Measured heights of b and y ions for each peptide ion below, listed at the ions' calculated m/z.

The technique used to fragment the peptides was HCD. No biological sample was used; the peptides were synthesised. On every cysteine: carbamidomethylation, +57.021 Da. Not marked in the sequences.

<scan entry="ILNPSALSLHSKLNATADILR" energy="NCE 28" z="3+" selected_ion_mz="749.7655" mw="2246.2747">
<data>
<pt mz="175.119" intensity="4.5" ion="y1"/>
<pt mz="227.175" intensity="36.6" ion="b2"/>
<pt mz="288.203" intensity="2.0" ion="y2"/>
<pt mz="341.218" intensity="23.6" ion="b3"/>
<pt mz="401.287" intensity="6.6" ion="y3"/>
<pt mz="587.351" intensity="2.7" ion="y5"/>
<pt mz="601.349" intensity="2.2" ion="y11^2"/>
<pt mz="669.878" intensity="7.6" ion="y12^2"/>
<pt mz="688.399" intensity="5.4" ion="y6"/>
<pt mz="726.420" intensity="3.3" ion="y13^2"/>
<pt mz="759.436" intensity="5.0" ion="y7"/>
<pt mz="769.936" intensity="8.8" ion="y14^2"/>
<pt mz="826.478" intensity="11.2" ion="y15^2"/>
<pt mz="861.997" intensity="9.8" ion="y16^2"/>
<pt mz="873.479" intensity="10.8" ion="y8"/>
<pt mz="905.513" intensity="15.3" ion="y17^2"/>
<pt mz="954.039" intensity="100.0" ion="y18^2"/>
<pt mz="986.563" intensity="6.6" ion="y9"/>
<pt mz="1011.061" intensity="55.8" ion="y19^2"/>
<pt mz="1067.603" intensity="9.4" ion="y20^2"/>
<pt mz="1114.658" intensity="3.0" ion="y10"/>
<pt mz="1201.690" intensity="3.0" ion="y11"/>
<pt mz="1338.749" intensity="3.6" ion="y12"/>
</data>
</scan>

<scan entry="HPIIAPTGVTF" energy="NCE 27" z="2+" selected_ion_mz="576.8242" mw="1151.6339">
<data>
<pt mz="166.086" intensity="69.3" ion="y1"/>
<pt mz="235.119" intensity="6.8" ion="b2"/>
<pt mz="267.134" intensity="89.1" ion="y2"/>
<pt mz="348.203" intensity="4.4" ion="b3"/>
<pt mz="366.202" intensity="3.1" ion="y3"/>
<pt mz="394.227" intensity="4.8" ion="b8^2"/>
<pt mz="443.761" intensity="4.0" ion="b9^2"/>
<pt mz="461.287" intensity="6.8" ion="b4"/>
<pt mz="494.285" intensity="35.4" ion="b10^2"/>
<pt mz="532.324" intensity="20.8" ion="b5"/>
<pt mz="621.324" intensity="4.6" ion="y6"/>
<pt mz="730.425" intensity="7.3" ion="b7"/>
<pt mz="787.446" intensity="64.5" ion="b8"/>
<pt mz="886.515" intensity="100.0" ion="b9"/>
<pt mz="987.562" intensity="15.3" ion="b10"/>
</data>
</scan>

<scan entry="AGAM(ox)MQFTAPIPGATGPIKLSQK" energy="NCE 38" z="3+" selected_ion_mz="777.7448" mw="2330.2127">
<data>
<pt mz="129.066" intensity="15.7" ion="b2"/>
<pt mz="147.113" intensity="31.3" ion="y1"/>
<pt mz="200.103" intensity="50.2" ion="b3"/>
<pt mz="275.171" intensity="5.9" ion="y2"/>
<pt mz="347.138" intensity="34.7" ion="b4"/>
<pt mz="362.203" intensity="24.0" ion="y3"/>
<pt mz="407.263" intensity="9.3" ion="y7^2"/>
<pt mz="435.774" intensity="6.1" ion="y8^2"/>
<pt mz="475.287" intensity="18.7" ion="y4"/>
<pt mz="478.179" intensity="18.8" ion="b5"/>
<pt mz="521.816" intensity="8.1" ion="y10^2"/>
<pt mz="550.327" intensity="14.7" ion="y11^2"/>
<pt mz="598.854" intensity="93.2" ion="y12^2"/>
<pt mz="603.382" intensity="38.4" ion="y5"/>
<pt mz="606.237" intensity="22.5" ion="b6"/>
<pt mz="753.306" intensity="10.4" ion="b7"/>
<pt mz="813.519" intensity="24.6" ion="y7"/>
<pt mz="854.354" intensity="8.1" ion="b8"/>
<pt mz="870.541" intensity="32.7" ion="y8"/>
<pt mz="925.391" intensity="17.5" ion="b9"/>
<pt mz="971.588" intensity="31.0" ion="y9"/>
<pt mz="1042.625" intensity="9.8" ion="y10"/>
<pt mz="1099.647" intensity="24.5" ion="y11"/>
<pt mz="1196.700" intensity="100.0" ion="y12"/>
<pt mz="1406.837" intensity="8.6" ion="y14"/>
</data>
</scan>

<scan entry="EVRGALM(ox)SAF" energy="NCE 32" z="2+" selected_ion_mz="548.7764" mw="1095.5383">
<data>
<pt mz="166.086" intensity="100.0" ion="y1"/>
<pt mz="237.123" intensity="25.3" ion="y2"/>
<pt mz="313.685" intensity="7.4" ion="b6^2"/>
<pt mz="324.155" intensity="7.9" ion="y3"/>
<pt mz="385.219" intensity="7.3" ion="b3"/>
<pt mz="387.202" intensity="50.5" ion="b7^2"/>
<pt mz="430.718" intensity="21.5" ion="b8^2"/>
<pt mz="442.241" intensity="3.5" ion="b4"/>
<pt mz="513.278" intensity="19.7" ion="b5"/>
<pt mz="626.362" intensity="95.8" ion="b6"/>
<pt mz="773.397" intensity="55.6" ion="b7"/>
<pt mz="860.429" intensity="51.8" ion="b8"/>
<pt mz="931.467" intensity="42.8" ion="b9"/>
</data>
</scan>

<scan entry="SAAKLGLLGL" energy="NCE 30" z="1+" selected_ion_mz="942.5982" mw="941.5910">
<data>
<pt mz="159.076" intensity="5.8" ion="b2"/>
<pt mz="230.114" intensity="11.7" ion="b3"/>
<pt mz="302.207" intensity="10.2" ion="y3"/>
<pt mz="358.208" intensity="27.2" ion="b4"/>
<pt mz="471.293" intensity="84.9" ion="b5"/>
<pt mz="528.314" intensity="53.7" ion="b6"/>
<pt mz="585.397" intensity="9.3" ion="y6"/>
<pt mz="641.398" intensity="100.0" ion="b7"/>
<pt mz="713.492" intensity="21.5" ion="y7"/>
<pt mz="754.482" intensity="87.3" ion="b8"/>
<pt mz="784.529" intensity="10.4" ion="y8"/>
<pt mz="811.504" intensity="23.1" ion="b9"/>
</data>
</scan>

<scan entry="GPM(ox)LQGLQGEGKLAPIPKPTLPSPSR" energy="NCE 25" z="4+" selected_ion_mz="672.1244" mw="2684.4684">
<data>
<pt mz="155.081" intensity="12.9" ion="b2"/>
<pt mz="175.119" intensity="2.1" ion="y1"/>
<pt mz="272.148" intensity="4.8" ion="y5^2"/>
<pt mz="302.117" intensity="35.0" ion="b3"/>
<pt mz="328.690" intensity="1.5" ion="y6^2"/>
<pt mz="359.204" intensity="1.0" ion="y3"/>
<pt mz="415.201" intensity="31.1" ion="b4"/>
<pt mz="427.740" intensity="60.0" ion="y8^2"/>
<pt mz="430.591" intensity="2.4" ion="y12^3"/>
<pt mz="446.236" intensity="1.3" ion="y4"/>
<pt mz="491.788" intensity="1.0" ion="y9^2"/>
<pt mz="534.663" intensity="1.7" ion="y15^3"/>
<pt mz="540.314" intensity="37.0" ion="y10^2"/>
<pt mz="543.289" intensity="61.4" ion="y5"/>
<pt mz="553.670" intensity="11.1" ion="y16^3"/>
<pt mz="596.684" intensity="1.0" ion="y17^3"/>
<pt mz="600.281" intensity="4.5" ion="b6"/>
<pt mz="606.806" intensity="1.0" ion="b12^2"/>
<pt mz="611.341" intensity="1.5" ion="b18^3"/>
<pt mz="615.691" intensity="11.5" ion="y18^3"/>
<pt mz="643.692" intensity="2.8" ion="b19^3"/>
<pt mz="645.382" intensity="48.3" ion="y12^2"/>
<pt mz="656.373" intensity="100.0" ion="y6"/>
<pt mz="658.377" intensity="53.2" ion="y19^3"/>
<pt mz="680.901" intensity="14.9" ion="y13^2"/>
<pt mz="696.072" intensity="8.7" ion="y20^3"/>
<pt mz="698.866" intensity="24.4" ion="b14^2"/>
<pt mz="713.365" intensity="6.2" ion="b7"/>
<pt mz="715.070" intensity="80.0" ion="b21^3"/>
<pt mz="715.079" intensity="80.0" ion="y21^3"/>
<pt mz="737.443" intensity="12.2" ion="y14^2"/>
<pt mz="747.393" intensity="2.1" ion="b15^2"/>
<pt mz="757.420" intensity="5.4" ion="y7"/>
<pt mz="757.766" intensity="50.7" ion="y22^3"/>
<pt mz="795.460" intensity="53.2" ion="y23^3"/>
<pt mz="801.490" intensity="1.5" ion="y15^2"/>
<pt mz="803.935" intensity="15.1" ion="b16^2"/>
<pt mz="830.001" intensity="4.3" ion="y16^2"/>
<pt mz="841.424" intensity="4.2" ion="b8"/>
<pt mz="844.472" intensity="20.1" ion="y24^3"/>
<pt mz="854.473" intensity="40.1" ion="y8"/>
<pt mz="894.523" intensity="2.1" ion="y17^2"/>
<pt mz="898.445" intensity="0.8" ion="b9"/>
<pt mz="916.509" intensity="4.3" ion="b18^2"/>
<pt mz="923.033" intensity="4.7" ion="y18^2"/>
<pt mz="982.568" intensity="2.3" ion="y9"/>
<pt mz="987.063" intensity="2.1" ion="y19^2"/>
<pt mz="1027.488" intensity="2.6" ion="b10"/>
<pt mz="1072.101" intensity="2.5" ion="b21^2"/>
<pt mz="1072.115" intensity="2.5" ion="y21^2"/>
<pt mz="1079.621" intensity="4.5" ion="y10"/>
<pt mz="1084.509" intensity="0.9" ion="b11"/>
<pt mz="1192.687" intensity="1.0" ion="y23^2"/>
<pt mz="1289.758" intensity="1.8" ion="y12"/>
<pt mz="1396.725" intensity="2.0" ion="b14"/>
<pt mz="1606.862" intensity="1.1" ion="b16"/>
</data>
</scan>

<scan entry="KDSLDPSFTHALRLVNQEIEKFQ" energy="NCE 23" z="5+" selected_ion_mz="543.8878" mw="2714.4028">
<data>
<pt mz="147.076" intensity="7.7" ion="y1"/>
<pt mz="244.129" intensity="4.2" ion="b2"/>
<pt mz="280.140" intensity="9.2" ion="b5^2"/>
<pt mz="294.145" intensity="8.3" ion="y2"/>
<pt mz="328.666" intensity="1.4" ion="b6^2"/>
<pt mz="331.161" intensity="3.9" ion="b3"/>
<pt mz="332.687" intensity="8.9" ion="y5^2"/>
<pt mz="422.240" intensity="8.5" ion="y3"/>
<pt mz="444.245" intensity="17.3" ion="b4"/>
<pt mz="506.288" intensity="1.5" ion="y12^3"/>
<pt mz="551.282" intensity="74.0" ion="y4"/>
<pt mz="559.272" intensity="31.8" ion="b5"/>
<pt mz="560.974" intensity="5.0" ion="b15^3"/>
<pt mz="598.988" intensity="31.7" ion="b16^3"/>
<pt mz="609.336" intensity="3.5" ion="y15^3"/>
<pt mz="641.674" intensity="81.3" ion="b17^3"/>
<pt mz="658.358" intensity="7.5" ion="y16^3"/>
<pt mz="664.366" intensity="44.7" ion="y5"/>
<pt mz="684.688" intensity="100.0" ion="b18^3"/>
<pt mz="687.369" intensity="6.6" ion="y17^3"/>
<pt mz="702.386" intensity="1.8" ion="y11^2"/>
<pt mz="719.720" intensity="36.8" ion="y18^3"/>
<pt mz="722.383" intensity="2.4" ion="b19^3"/>
<pt mz="734.881" intensity="5.2" ion="b13^2"/>
<pt mz="758.062" intensity="2.3" ion="y19^3"/>
<pt mz="793.409" intensity="5.5" ion="y6"/>
<pt mz="897.979" intensity="5.1" ion="b16^2"/>
</data>
</scan>

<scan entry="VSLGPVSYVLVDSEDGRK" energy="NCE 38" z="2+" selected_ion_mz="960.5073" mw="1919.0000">
<data>
<pt mz="147.113" intensity="3.4" ion="y1"/>
<pt mz="187.108" intensity="22.1" ion="b2"/>
<pt mz="357.213" intensity="7.5" ion="b4"/>
<pt mz="360.235" intensity="83.0" ion="y3"/>
<pt mz="454.266" intensity="14.7" ion="b5"/>
<pt mz="475.262" intensity="18.9" ion="y4"/>
<pt mz="604.305" intensity="7.7" ion="y5"/>
<pt mz="684.344" intensity="3.0" ion="y12^2"/>
<pt mz="691.337" intensity="100.0" ion="y6"/>
<pt mz="806.364" intensity="53.9" ion="y7"/>
<pt mz="905.432" intensity="49.8" ion="y8"/>
<pt mz="1018.516" intensity="80.5" ion="y9"/>
<pt mz="1117.585" intensity="61.7" ion="y10"/>
<pt mz="1280.648" intensity="30.7" ion="y11"/>
<pt mz="1367.680" intensity="59.7" ion="y12"/>
<pt mz="1466.749" intensity="8.9" ion="y13"/>
<pt mz="1563.801" intensity="10.2" ion="y14"/>
<pt mz="1620.823" intensity="3.3" ion="y15"/>
</data>
</scan>

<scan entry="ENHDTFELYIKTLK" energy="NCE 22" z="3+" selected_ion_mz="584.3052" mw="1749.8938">
<data>
<pt mz="147.113" intensity="34.0" ion="y1"/>
<pt mz="244.093" intensity="23.6" ion="b2"/>
<pt mz="260.197" intensity="4.7" ion="y2"/>
<pt mz="301.715" intensity="15.1" ion="y5^2"/>
<pt mz="361.245" intensity="21.5" ion="y3"/>
<pt mz="381.152" intensity="15.1" ion="b3"/>
<pt mz="383.247" intensity="44.6" ion="y6^2"/>
<pt mz="437.172" intensity="23.8" ion="b7^2"/>
<pt mz="439.789" intensity="98.9" ion="y7^2"/>
<pt mz="489.340" intensity="36.8" ion="y4"/>
<pt mz="493.714" intensity="23.9" ion="b8^2"/>
<pt mz="496.179" intensity="7.7" ion="b4"/>
<pt mz="504.310" intensity="12.4" ion="y8^2"/>
<pt mz="575.246" intensity="16.6" ion="b9^2"/>
<pt mz="577.845" intensity="3.8" ion="y9^2"/>
<pt mz="597.226" intensity="12.0" ion="b5"/>
<pt mz="602.424" intensity="86.3" ion="y5"/>
<pt mz="628.368" intensity="14.4" ion="y10^2"/>
<pt mz="685.882" intensity="40.4" ion="y11^2"/>
<pt mz="744.295" intensity="17.8" ion="b6"/>
<pt mz="746.359" intensity="11.6" ion="b12^2"/>
<pt mz="754.411" intensity="83.3" ion="y12^2"/>
<pt mz="765.487" intensity="100.0" ion="y6"/>
<pt mz="802.901" intensity="17.3" ion="b13^2"/>
<pt mz="811.433" intensity="4.1" ion="y13^2"/>
<pt mz="873.337" intensity="65.1" ion="b7"/>
<pt mz="878.571" intensity="33.4" ion="y7"/>
<pt mz="986.421" intensity="32.5" ion="b8"/>
<pt mz="1007.614" intensity="7.0" ion="y8"/>
<pt mz="1149.485" intensity="10.6" ion="b9"/>
<pt mz="1262.569" intensity="3.2" ion="b10"/>
</data>
</scan>

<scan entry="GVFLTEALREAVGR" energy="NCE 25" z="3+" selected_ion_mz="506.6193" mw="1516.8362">
<data>
<pt mz="157.097" intensity="9.0" ion="b2"/>
<pt mz="175.119" intensity="0.3" ion="y1"/>
<pt mz="232.140" intensity="0.4" ion="y2"/>
<pt mz="304.166" intensity="10.2" ion="b3"/>
<pt mz="331.209" intensity="0.7" ion="y3"/>
<pt mz="344.198" intensity="1.2" ion="y6^2"/>
<pt mz="400.741" intensity="1.4" ion="y7^2"/>
<pt mz="402.246" intensity="0.6" ion="y4"/>
<pt mz="417.250" intensity="1.5" ion="b4"/>
<pt mz="436.259" intensity="3.9" ion="y8^2"/>
<pt mz="494.285" intensity="0.2" ion="b9^2"/>
<pt mz="500.780" intensity="10.2" ion="y9^2"/>
<pt mz="518.297" intensity="0.7" ion="b5"/>
<pt mz="531.289" intensity="1.0" ion="y5"/>
<pt mz="551.304" intensity="75.2" ion="y10^2"/>
<pt mz="558.806" intensity="0.1" ion="b10^2"/>
<pt mz="607.846" intensity="46.0" ion="y11^2"/>
<pt mz="672.370" intensity="3.9" ion="b13^2"/>
<pt mz="681.380" intensity="100.0" ion="y12^2"/>
<pt mz="718.377" intensity="0.1" ion="b7"/>
<pt mz="730.915" intensity="0.1" ion="y13^2"/>
<pt mz="831.461" intensity="0.2" ion="b8"/>
<pt mz="1116.605" intensity="0.1" ion="b10"/>
<pt mz="1187.642" intensity="0.1" ion="b11"/>
</data>
</scan>

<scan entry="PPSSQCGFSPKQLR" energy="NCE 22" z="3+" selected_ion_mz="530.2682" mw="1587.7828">
<data>
<pt mz="175.119" intensity="3.0" ion="y1"/>
<pt mz="195.113" intensity="6.2" ion="b2"/>
<pt mz="321.208" intensity="18.2" ion="y5^2"/>
<pt mz="364.724" intensity="11.4" ion="y6^2"/>
<pt mz="416.262" intensity="2.9" ion="y3"/>
<pt mz="466.769" intensity="3.2" ion="y8^2"/>
<pt mz="497.235" intensity="3.7" ion="b5"/>
<pt mz="546.785" intensity="5.3" ion="y9^2"/>
<pt mz="641.409" intensity="20.4" ion="y5"/>
<pt mz="654.330" intensity="7.7" ion="y11^2"/>
<pt mz="697.846" intensity="35.3" ion="y12^2"/>
<pt mz="714.288" intensity="10.5" ion="b7"/>
<pt mz="728.441" intensity="8.9" ion="y6"/>
<pt mz="746.372" intensity="100.0" ion="y13^2"/>
<pt mz="861.356" intensity="5.5" ion="b8"/>
<pt mz="948.388" intensity="5.6" ion="b9"/>
</data>
</scan>

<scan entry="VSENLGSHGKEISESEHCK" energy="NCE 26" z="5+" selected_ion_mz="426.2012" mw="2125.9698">
<data>
<pt mz="147.113" intensity="5.2" ion="y1"/>
<pt mz="187.108" intensity="18.1" ion="b2"/>
<pt mz="222.605" intensity="3.9" ion="y3^2"/>
<pt mz="307.143" intensity="18.4" ion="y2"/>
<pt mz="330.642" intensity="11.0" ion="y5^2"/>
<pt mz="395.163" intensity="4.1" ion="y6^2"/>
<pt mz="430.193" intensity="11.5" ion="b4"/>
<pt mz="435.203" intensity="4.3" ion="y11^3"/>
<pt mz="438.679" intensity="20.4" ion="y7^2"/>
<pt mz="444.202" intensity="19.0" ion="y3"/>
<pt mz="480.889" intensity="22.1" ion="y12^3"/>
<pt mz="495.221" intensity="7.4" ion="y8^2"/>
<pt mz="509.900" intensity="12.5" ion="y13^3"/>
<pt mz="528.907" intensity="100.0" ion="y14^3"/>
<pt mz="559.743" intensity="1.7" ion="y9^2"/>
<pt mz="566.602" intensity="46.3" ion="y15^3"/>
<pt mz="573.245" intensity="7.5" ion="y4"/>
<pt mz="604.616" intensity="72.6" ion="y16^3"/>
<pt mz="623.790" intensity="3.3" ion="y10^2"/>
<pt mz="647.630" intensity="7.5" ion="y17^3"/>
<pt mz="652.301" intensity="22.1" ion="y11^2"/>
<pt mz="660.277" intensity="26.2" ion="y5"/>
<pt mz="720.830" intensity="12.1" ion="y12^2"/>
<pt mz="764.346" intensity="6.6" ion="y13^2"/>
<pt mz="789.320" intensity="13.5" ion="y6"/>
<pt mz="792.857" intensity="52.2" ion="y14^2"/>
<pt mz="849.399" intensity="6.0" ion="y15^2"/>
<pt mz="876.352" intensity="29.8" ion="y7"/>
<pt mz="989.436" intensity="1.7" ion="y8"/>
</data>
</scan>

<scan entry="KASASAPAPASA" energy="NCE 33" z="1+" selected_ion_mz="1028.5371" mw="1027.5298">
<data>
<pt mz="177.087" intensity="3.4" ion="y2"/>
<pt mz="200.139" intensity="5.5" ion="b2"/>
<pt mz="248.124" intensity="2.1" ion="y3"/>
<pt mz="287.171" intensity="5.0" ion="b3"/>
<pt mz="345.177" intensity="100.0" ion="y4"/>
<pt mz="358.208" intensity="10.2" ion="b4"/>
<pt mz="416.214" intensity="10.0" ion="y5"/>
<pt mz="445.241" intensity="6.1" ion="b5"/>
<pt mz="513.267" intensity="62.5" ion="y6"/>
<pt mz="516.278" intensity="53.7" ion="b6"/>
<pt mz="584.304" intensity="11.7" ion="y7"/>
<pt mz="613.330" intensity="11.3" ion="b7"/>
<pt mz="684.367" intensity="52.7" ion="b8"/>
<pt mz="852.457" intensity="9.0" ion="b10"/>
<pt mz="939.489" intensity="6.5" ion="b11"/>
</data>
</scan>

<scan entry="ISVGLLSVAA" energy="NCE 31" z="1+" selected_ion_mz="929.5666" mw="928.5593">
<data>
<pt mz="161.092" intensity="6.3" ion="y2"/>
<pt mz="201.123" intensity="15.0" ion="b2"/>
<pt mz="260.160" intensity="3.5" ion="y3"/>
<pt mz="300.192" intensity="9.8" ion="b3"/>
<pt mz="347.193" intensity="2.2" ion="y4"/>
<pt mz="357.213" intensity="100.0" ion="b4"/>
<pt mz="460.277" intensity="3.1" ion="y5"/>
<pt mz="470.297" intensity="82.0" ion="b5"/>
<pt mz="583.381" intensity="12.2" ion="b6"/>
<pt mz="670.413" intensity="7.3" ion="b7"/>
<pt mz="769.482" intensity="2.6" ion="b8"/>
<pt mz="840.519" intensity="1.8" ion="b9"/>
</data>
</scan>